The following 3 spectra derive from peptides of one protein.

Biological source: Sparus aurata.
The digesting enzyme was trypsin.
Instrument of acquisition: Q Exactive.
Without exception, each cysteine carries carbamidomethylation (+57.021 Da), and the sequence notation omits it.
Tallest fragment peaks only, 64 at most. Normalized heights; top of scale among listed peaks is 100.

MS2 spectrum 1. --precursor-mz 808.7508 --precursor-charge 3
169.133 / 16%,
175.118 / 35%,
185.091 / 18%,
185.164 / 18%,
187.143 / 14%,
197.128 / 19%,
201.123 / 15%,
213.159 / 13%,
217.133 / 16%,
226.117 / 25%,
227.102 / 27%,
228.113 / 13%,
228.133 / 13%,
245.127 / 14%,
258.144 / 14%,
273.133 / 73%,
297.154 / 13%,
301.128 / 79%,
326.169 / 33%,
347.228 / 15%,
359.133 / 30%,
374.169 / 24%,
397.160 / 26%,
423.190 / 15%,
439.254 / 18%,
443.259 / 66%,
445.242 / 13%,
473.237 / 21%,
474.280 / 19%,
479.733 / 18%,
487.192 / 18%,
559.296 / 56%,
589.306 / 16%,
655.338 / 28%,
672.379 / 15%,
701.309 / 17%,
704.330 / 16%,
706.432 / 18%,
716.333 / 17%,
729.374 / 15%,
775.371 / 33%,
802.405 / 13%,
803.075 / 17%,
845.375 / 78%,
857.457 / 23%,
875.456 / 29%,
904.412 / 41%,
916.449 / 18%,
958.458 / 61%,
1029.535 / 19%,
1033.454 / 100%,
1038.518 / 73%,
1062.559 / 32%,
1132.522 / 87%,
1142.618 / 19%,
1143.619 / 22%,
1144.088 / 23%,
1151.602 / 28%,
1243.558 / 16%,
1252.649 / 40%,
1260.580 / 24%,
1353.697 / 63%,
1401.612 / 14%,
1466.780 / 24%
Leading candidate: HYNSTLELLTTLYQERDTVK (0.99)
Peaks accounted for: 347.228 y3 | 875.456 y7 | 1038.518 y8 | 1151.602 y9 | 1252.649 y10 | 1353.697 y11 | 1466.780 y12 | 1062.559 y18++ | 1144.088 y19++ | 301.128 b2 | 716.333 b6 | 845.375 b7 | 423.190 b7++ | 958.458 b8 | 479.733 b8++ | 397.160 b3-H2O | 273.133 a2 | 803.075 precursor-NH3+++
Probable second peptide in the scan: FPEVIINFPDPAQK/2 at m/z 807.93, with 245.127 b2 | 374.169 b3 | 443.259 y4 | 473.237 b4 | 655.338 y6 | 802.405 y7 | 916.449 y8 | 1029.535 y9 | 1142.618 y10

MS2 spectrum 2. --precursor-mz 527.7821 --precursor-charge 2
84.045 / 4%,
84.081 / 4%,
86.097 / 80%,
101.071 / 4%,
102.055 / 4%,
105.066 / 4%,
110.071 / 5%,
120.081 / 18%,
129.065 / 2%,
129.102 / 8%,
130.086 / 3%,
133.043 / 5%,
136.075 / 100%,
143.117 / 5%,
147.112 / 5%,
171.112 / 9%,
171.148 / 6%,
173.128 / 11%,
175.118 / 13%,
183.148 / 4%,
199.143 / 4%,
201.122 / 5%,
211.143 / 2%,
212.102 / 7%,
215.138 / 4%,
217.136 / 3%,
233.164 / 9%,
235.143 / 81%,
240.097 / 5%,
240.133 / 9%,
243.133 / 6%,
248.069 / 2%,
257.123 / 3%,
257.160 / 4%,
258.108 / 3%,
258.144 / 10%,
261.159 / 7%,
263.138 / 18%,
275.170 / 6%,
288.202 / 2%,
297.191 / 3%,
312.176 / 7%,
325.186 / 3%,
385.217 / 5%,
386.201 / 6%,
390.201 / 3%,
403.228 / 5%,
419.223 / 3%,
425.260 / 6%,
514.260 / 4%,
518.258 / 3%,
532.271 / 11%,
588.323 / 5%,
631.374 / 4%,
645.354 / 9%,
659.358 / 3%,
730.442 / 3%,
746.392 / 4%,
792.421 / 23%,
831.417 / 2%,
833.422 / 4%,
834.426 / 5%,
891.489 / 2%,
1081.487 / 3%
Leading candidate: YVFLEQQK (0.99)
Peaks accounted for: 147.112 y1 | 275.170 y2 | 403.228 y3 | 532.271 y4 | 645.354 y5 | 792.421 y6 | 891.489 y7 | 263.138 b2 | 129.102 y1-H2O | 130.086 y1-NH3 | 257.160 y2-H2O | 258.144 y2-NH3 | 385.217 y3-H2O | 386.201 y3-NH3 | 514.260 y4-H2O | 235.143 a2 | 215.138 int. LE-CO | 233.164 int. FL-CO | 240.097 int. EQ-H2O | 243.133 int. LE | 257.123 int. QQ | 258.108 int. EQ | 261.159 int. FL | 390.201 int. FLE | 518.258 int. FLEQ | 84.045 imm. E-H2O | 84.081 imm. K-NH3 | 86.097 imm. L/I | 101.071 imm. Q | 102.055 imm. E | 120.081 imm. F | 136.075 imm. Y
Probable second peptide in the scan: LGSLESCSSAYLHR/3 at m/z 527.26, with 171.112 b2 | 175.118 y1 | 312.176 y2 | 425.260 y3 | 588.323 y4 | 659.358 y5 | 746.392 y6 | 833.422 y7

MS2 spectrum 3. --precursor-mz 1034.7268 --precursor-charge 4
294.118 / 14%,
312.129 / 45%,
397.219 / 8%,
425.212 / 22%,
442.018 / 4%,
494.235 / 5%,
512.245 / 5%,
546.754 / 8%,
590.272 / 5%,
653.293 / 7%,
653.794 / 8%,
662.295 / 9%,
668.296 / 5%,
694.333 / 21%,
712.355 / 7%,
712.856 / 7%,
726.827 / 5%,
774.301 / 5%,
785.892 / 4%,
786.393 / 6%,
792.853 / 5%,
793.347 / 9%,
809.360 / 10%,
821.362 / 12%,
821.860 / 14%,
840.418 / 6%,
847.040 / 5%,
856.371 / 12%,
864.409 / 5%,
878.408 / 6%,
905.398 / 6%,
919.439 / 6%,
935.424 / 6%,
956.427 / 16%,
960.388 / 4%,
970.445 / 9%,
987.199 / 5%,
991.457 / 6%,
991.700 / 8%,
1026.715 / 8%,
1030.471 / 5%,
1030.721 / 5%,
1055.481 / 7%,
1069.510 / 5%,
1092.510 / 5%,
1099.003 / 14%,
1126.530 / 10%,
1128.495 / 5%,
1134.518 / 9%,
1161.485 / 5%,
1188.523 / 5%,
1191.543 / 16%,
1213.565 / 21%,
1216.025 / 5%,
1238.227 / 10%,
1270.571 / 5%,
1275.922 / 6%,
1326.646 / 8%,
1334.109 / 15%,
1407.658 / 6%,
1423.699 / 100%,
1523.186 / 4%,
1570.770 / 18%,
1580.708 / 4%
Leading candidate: SSHISLNTHDSGSFNGLNASTGDEHFPISGIFDTTTESR (0.99)
Peaks accounted for: 694.333 y6 | 809.360 y7 | 956.427 y8 | 1069.510 y9 | 1126.530 y10 | 1213.565 y11 | 1326.646 y12 | 1423.699 y13 | 712.355 y13++ | 1570.770 y14 | 785.892 y14++ | 1055.481 y19++ | 1099.003 y20++ | 1134.518 y21++ | 1191.543 y22++ | 312.129 b3 | 425.212 b4 | 512.245 b5 | 840.418 b8 | 1092.510 b10 | 546.754 b10++ | 590.272 b11++ | 662.295 b13++ | 792.853 b15++ | 821.362 b16++ | 970.445 b19++ | 294.118 b3-H2O | 494.235 b5-H2O | 653.293 b13-H2O++ | 726.827 b14-H2O++ | 397.219 a4 | 1030.471 precursor-NH3++++ | 653.794 b13-H2O++ iso1 | 712.856 y13++ iso1 | 786.393 y14++ iso1 | 821.860 b16++ iso1 | 1030.721 precursor-NH3++++ iso1

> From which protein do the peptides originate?
Envoplakin-like (LOC115575925, A0A671TZM8).